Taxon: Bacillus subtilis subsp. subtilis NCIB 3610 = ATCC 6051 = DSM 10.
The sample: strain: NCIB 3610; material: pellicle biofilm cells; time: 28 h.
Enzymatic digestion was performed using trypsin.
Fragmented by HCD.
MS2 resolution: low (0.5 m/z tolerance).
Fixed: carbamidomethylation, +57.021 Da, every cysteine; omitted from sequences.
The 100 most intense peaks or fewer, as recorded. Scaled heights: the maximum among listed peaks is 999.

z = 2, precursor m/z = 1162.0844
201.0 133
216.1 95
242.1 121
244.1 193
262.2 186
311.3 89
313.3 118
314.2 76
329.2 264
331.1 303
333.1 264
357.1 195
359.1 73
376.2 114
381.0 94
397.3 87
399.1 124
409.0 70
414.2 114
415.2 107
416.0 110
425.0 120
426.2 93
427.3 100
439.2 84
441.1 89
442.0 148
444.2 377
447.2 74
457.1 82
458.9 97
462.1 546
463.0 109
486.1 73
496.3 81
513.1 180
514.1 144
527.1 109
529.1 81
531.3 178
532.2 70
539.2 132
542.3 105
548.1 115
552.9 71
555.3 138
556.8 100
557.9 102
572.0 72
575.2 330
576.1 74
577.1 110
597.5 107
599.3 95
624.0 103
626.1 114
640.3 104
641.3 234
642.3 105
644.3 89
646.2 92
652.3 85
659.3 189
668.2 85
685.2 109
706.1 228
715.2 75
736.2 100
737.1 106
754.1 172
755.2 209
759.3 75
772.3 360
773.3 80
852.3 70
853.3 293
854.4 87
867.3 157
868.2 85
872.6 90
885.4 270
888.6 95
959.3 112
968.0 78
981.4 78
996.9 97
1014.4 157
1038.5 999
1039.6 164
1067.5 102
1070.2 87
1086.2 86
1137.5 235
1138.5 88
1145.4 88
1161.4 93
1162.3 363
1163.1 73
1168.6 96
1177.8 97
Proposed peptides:
1. SLQSDQLLEATVGQFMIEADK 99%
Elemental formula: C100H163N25O36S | Mass error: +5.6 ppm | Bond coverage: 17 of 20 | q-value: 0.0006 | Precursor neutral mass: 2322.154 Da | Order not fixed by the main ion series: S1-L2, A10-T11, D20-K21
Fragment ions:
y9: 1038.5
y4: 462.1
y4-H2O: 444.2
b7: 772.3
y5: 575.2
y7: 853.3
b8: 885.4
b3: 329.2
y3: 333.1
y10: 1137.5
b6-H2O: 641.3
y6: 706.1
y2-H2O: 244.1
b6: 659.3
y2: 262.2
b5-H2O: 513.1
b5: 531.3
y9 iso1: 1039.6
b9: 1014.4
b2: 201.0
b4-NH3: 399.1
b4: 416.0
y4 iso1: 463.0
b10-H2O: 1067.5
b11-H2O: 1168.6
y10 iso1: 1138.5
y7 iso1: 854.4
b7 iso1: 773.3
y8: 981.4
y5 iso1: 576.1
b5 iso1: 532.2